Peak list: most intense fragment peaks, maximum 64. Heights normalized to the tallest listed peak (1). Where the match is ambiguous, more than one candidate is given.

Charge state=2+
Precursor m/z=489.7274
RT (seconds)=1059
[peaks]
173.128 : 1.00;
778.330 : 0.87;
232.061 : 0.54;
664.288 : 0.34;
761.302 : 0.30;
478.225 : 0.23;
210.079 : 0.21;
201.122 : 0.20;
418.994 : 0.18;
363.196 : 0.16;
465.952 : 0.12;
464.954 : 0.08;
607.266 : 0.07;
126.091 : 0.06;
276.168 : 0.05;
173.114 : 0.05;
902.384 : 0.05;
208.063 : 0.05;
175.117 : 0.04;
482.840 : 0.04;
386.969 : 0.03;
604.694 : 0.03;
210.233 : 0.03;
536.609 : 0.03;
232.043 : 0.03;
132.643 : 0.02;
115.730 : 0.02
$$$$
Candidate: SLNGEDSTR 99%
PTMs: none
Molecular formula: C37H63N13O18
Calculated mass: 977.4414 Da
Precursor error: -1.2 ppm
Intensity explained: 68%
Cleavages seen: 7 of 8
Source protein: E3 ubiquitin-protein ligase RNF115 (RNF115, Q9Y4L5)
Position in protein: 271-279
Organism: Homo sapiens
Observed mass: 977.440 Da
Residues whose order the peaks leave open: S1-L2
Annotation: {"173.128": "a2", "175.117": "y1", "201.122": "b2", "276.168": "y2", "363.196": "y3", "478.225": "y4", "607.266": "y5", "664.288": "y6", "761.302": "y7-NH3", "778.330": "y7"}

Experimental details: Derived from Homo sapiens. Cleaved with trypsin. Fragmentation | HCD.